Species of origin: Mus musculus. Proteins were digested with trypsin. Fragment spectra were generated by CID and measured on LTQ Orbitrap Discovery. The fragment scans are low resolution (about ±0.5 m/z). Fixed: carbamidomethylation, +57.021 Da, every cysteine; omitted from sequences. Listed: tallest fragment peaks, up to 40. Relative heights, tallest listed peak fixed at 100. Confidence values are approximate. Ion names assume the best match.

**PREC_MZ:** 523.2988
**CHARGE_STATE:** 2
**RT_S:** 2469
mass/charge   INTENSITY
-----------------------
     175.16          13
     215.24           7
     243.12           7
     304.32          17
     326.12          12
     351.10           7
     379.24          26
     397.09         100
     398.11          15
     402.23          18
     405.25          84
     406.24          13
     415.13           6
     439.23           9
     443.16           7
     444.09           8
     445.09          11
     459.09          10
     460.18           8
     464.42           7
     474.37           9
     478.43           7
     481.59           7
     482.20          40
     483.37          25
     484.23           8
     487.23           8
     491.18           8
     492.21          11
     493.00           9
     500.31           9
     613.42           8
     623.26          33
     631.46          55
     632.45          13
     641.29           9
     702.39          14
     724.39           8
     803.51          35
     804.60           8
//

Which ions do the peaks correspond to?
y1 +R at 175.16; y2 +E at 304.32; y3 +T at 405.25; y5 +LL at 631.46; b4 at 415.13; b6 +LL at 641.29; b7-H2O at 724.39; y4-H2O or a5 at 500.31; y5-H2O or a6 at 613.42; y3+i at 406.24; y5+i at 632.45

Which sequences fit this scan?
ATELLLTER - high, 98%

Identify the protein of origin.
FYVE, RhoGEF and PH domain-containing protein 4 (Fgd4, Q91ZT5), residues 211 to 219.